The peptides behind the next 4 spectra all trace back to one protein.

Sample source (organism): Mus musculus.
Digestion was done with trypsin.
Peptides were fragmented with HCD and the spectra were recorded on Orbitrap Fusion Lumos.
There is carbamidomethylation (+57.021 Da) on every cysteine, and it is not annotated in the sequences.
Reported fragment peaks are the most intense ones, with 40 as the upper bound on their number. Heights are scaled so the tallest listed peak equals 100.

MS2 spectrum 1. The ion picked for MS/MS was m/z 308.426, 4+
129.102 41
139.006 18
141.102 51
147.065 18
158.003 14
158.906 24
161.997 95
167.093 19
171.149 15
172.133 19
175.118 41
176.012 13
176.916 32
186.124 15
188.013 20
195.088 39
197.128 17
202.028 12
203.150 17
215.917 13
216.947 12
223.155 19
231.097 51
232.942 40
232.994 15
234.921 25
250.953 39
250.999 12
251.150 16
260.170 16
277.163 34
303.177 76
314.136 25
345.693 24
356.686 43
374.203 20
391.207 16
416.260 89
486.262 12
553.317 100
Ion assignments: y1 (175.118), y3 (303.177), y4 (416.260), y5 (553.317), y5++ (277.163), y6++ (345.693), y7++ (374.203), y9-NH3++ (486.262)
Peptide: K[GG]QLGHHIGAR (confident)

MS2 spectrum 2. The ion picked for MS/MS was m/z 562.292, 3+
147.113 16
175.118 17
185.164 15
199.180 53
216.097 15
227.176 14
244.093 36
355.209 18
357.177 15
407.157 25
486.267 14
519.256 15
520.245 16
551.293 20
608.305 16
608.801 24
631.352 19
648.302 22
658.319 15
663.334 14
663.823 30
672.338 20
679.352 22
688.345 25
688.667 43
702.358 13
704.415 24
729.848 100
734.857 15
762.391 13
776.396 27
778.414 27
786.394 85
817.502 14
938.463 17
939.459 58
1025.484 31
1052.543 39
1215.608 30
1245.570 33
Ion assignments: y1 (147.113), y4 (519.256), y5 (648.302), y6 (776.396), y7 (939.459), y8 (1052.543), y9 (1215.608), y9++ (608.305), y10++ (672.338), y11++ (729.848), y12++ (786.394), b2 (227.176), y10-H2O++ (663.334), y10-NH3++ (663.823), a2 (199.180), int DQ-CO (216.097), int DQ (244.093), int LDQ (357.177), int DQY (407.157), int LDQY (520.245)
Peptide: ILDQYLYKEGWEK (confident)

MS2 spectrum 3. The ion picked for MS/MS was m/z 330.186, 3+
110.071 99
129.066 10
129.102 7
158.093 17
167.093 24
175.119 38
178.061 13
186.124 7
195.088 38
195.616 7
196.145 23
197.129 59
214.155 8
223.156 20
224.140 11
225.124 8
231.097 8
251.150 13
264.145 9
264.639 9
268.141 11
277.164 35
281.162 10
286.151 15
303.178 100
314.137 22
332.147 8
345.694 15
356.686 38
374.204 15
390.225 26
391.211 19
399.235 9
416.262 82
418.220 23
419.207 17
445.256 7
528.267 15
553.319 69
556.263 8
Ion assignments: y1 (175.119), y3 (303.178), y4 (416.262), y5 (553.319), y5++ (277.164), y6++ (345.694), y7++ (374.204), y1-NH3 (158.093), y3-NH3 (286.151), y4-NH3 (399.235), b2-H2O (224.140), b2-NH3 (225.124), b3-H2O (281.162), b4-H2O (418.220), b4-NH3 (419.207), b5-NH3 (556.263), a2 (214.155), int GA (129.066), int GH-CO (167.093), int GH (195.088), int HI-CO (223.156), int HI (251.150), int GHH (332.147), imm(H) (110.071)
Peptide: QLGHHIGAR (confident)

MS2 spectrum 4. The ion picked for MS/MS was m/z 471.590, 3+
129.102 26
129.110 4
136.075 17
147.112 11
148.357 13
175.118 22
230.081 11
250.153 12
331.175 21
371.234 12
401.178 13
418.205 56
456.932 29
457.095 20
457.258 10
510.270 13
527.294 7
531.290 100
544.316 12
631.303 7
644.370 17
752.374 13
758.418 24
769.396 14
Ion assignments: y1 (175.118), y3 (418.205), y4 (531.290), y5 (644.370), y6 (758.418), b4 (527.294), b6 (769.396), y3-NH3 (401.178), b4-NH3 (510.270), b6-NH3 (752.374)
Peptide: VK[GG]NAQNLLNER (confident)

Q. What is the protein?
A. Nebulin (Neb, A0A571BF58).